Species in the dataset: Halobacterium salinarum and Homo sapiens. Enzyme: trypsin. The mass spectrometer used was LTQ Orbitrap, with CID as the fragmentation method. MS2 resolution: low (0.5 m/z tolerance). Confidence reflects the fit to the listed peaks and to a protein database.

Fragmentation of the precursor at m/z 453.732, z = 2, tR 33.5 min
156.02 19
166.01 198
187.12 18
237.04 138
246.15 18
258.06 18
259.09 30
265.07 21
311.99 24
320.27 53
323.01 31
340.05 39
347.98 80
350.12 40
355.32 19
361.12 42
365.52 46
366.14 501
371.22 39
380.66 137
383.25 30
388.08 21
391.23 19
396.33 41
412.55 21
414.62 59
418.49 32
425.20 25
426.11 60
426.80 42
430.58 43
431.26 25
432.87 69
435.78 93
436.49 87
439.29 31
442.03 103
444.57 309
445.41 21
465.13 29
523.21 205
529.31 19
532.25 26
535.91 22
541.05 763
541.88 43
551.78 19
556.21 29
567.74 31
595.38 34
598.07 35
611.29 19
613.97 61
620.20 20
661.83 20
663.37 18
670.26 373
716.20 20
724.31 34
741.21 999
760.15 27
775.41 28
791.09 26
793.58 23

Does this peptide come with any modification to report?
Modifications to report: none.

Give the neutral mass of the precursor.
With 1.00728 as the proton mass, (m/z − 1.00728) × 2 = 905.449 Da.

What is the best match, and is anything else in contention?
EQLAVEAF (prob. 99%)

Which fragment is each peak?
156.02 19 ?
166.01 198 y1
187.12 18 ?
237.04 138 y2
246.15 18 ?
258.06 18 b2
259.09 30 ?
265.07 21 ?
311.99 24 ?
320.27 53 ?
323.01 31 ?
340.05 39 ?
347.98 80 ?
350.12 40 ?
355.32 19 ?
361.12 42 ?
365.52 46 ?
366.14 501 y3
371.22 39 b3
380.66 137 ?
383.25 30 ?
388.08 21 ?
391.23 19 ?
396.33 41 ?
412.55 21 ?
414.62 59 ?
418.49 32 ?
425.20 25 b4-NH3
426.11 60 ?
426.80 42 ?
430.58 43 ?
431.26 25 ?
432.87 69 ?
435.78 93 ?
436.49 87 ?
439.29 31 ?
442.03 103 b4
444.57 309 p-H2O^2+
445.41 21 ?
465.13 29 y4
523.21 205 b5-H2O
529.31 19 ?
532.25 26 ?
535.91 22 ?
541.05 763 b5
541.88 43 b5 isotope
551.78 19 ?
556.21 29 ?
567.74 31 ?
595.38 34 ?
598.07 35 ?
611.29 19 ?
613.97 61 ?
620.20 20 ?
661.83 20 ?
663.37 18 ?
670.26 373 b6
716.20 20 ?
724.31 34 b7-NH3
741.21 999 b7
760.15 27 ?
775.41 28 ?
791.09 26 ?
793.58 23 ?

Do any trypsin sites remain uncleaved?
None.

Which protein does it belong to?
Thermosome subunit beta (thsB, Q9HNI0, Halobacterium salinarum), residues 435 to 442; the same sequence is also encoded elsewhere (other genes: 1).

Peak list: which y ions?
y1, y2, y3 and y4.